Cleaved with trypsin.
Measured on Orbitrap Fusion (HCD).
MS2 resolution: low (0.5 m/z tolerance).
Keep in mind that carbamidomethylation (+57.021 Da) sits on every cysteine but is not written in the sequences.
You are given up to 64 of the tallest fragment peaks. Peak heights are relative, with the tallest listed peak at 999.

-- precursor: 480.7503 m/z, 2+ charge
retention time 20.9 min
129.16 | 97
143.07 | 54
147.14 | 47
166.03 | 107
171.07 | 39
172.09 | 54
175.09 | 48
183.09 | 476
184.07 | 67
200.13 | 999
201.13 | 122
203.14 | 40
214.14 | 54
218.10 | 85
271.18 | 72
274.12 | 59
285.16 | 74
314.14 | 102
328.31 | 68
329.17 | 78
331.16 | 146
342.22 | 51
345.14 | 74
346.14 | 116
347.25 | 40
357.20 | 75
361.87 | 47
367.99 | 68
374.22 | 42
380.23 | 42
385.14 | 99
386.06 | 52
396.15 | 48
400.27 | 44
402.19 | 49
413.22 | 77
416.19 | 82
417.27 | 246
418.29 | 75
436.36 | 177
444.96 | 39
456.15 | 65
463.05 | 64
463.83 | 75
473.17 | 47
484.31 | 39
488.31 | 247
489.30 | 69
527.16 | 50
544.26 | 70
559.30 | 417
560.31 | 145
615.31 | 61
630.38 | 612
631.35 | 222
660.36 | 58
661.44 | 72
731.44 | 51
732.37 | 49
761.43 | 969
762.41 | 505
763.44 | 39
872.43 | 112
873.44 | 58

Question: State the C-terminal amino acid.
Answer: Lysine, K.

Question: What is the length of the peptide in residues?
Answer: Its length is 10 residues.

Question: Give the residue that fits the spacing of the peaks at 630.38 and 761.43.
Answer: Peak-to-peak difference 131.05; matches methionine (M), residue mass 131.04.

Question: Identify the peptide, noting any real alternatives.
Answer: AQMAAAAQAK (confidence 99%)

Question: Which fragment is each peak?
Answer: 129.16 is y1-H2O; 147.14 is y1; 172.09 is a2; 183.09 is b2-NH3; 200.13 is b2; 218.10 is y2; 314.14 is b3-NH3; 328.31 is y3-H2O; 329.17 is y3-NH3; 331.16 is b3; 346.14 is y3; 374.22 is a4; 385.14 is b4-NH3; 400.27 is y4-NH3; 402.19 is b4; 417.27 is y4; 418.29 is y4 13C; 456.15 is b5-NH3; 473.17 is b5; 488.31 is y5; 489.30 is y5 13C; 527.16 is b6-NH3; 544.26 is b6; 559.30 is y6; 560.31 is y6 13C; 615.31 is b7; 630.38 is y7; 631.35 is y7 13C; 761.43 is y8; 762.41 is y8 13C; 872.43 is y9-NH3; 873.44 is y9-NH3 13C

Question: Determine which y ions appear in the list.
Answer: y1, y2, y3, y4, y5, y6, y7 and y8.

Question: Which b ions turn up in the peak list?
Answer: b2, b3, b4, b5, b6 and b7.